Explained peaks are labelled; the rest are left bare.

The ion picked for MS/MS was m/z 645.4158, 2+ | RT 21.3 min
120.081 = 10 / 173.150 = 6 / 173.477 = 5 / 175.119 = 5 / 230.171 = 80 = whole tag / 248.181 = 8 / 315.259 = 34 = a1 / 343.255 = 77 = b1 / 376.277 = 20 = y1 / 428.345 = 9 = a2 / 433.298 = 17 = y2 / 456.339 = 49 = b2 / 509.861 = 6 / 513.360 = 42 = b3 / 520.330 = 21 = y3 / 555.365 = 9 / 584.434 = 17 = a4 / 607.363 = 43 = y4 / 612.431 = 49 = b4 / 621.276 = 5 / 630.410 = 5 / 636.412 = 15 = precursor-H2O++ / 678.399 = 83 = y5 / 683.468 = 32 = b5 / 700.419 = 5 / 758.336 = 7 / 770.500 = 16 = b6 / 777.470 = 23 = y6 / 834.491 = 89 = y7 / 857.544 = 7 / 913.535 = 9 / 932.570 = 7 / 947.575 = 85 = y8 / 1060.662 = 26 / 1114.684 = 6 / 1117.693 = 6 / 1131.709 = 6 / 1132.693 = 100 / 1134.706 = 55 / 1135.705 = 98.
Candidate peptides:
- [+229.1629]-LLGVASSGK[+229.1629]: 0.99
Calculated mass: 1288.8120 Da
Precursor mass error: +3.9 ppm
Share of listed intensity explained: 67%
Measured neutral mass: 1288.817 Da
Residues the ladder does not order: none

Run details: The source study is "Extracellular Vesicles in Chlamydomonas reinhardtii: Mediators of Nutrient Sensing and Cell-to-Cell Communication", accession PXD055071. The biological source of the sample is Chlamydomonas reinhardtii. Conditions of this sample: material: extracellular vesicles from culture medium. The protein sample was treated with trypsin for digestion. Mass spectrometer Orbitrap Fusion, fragmentation HCD.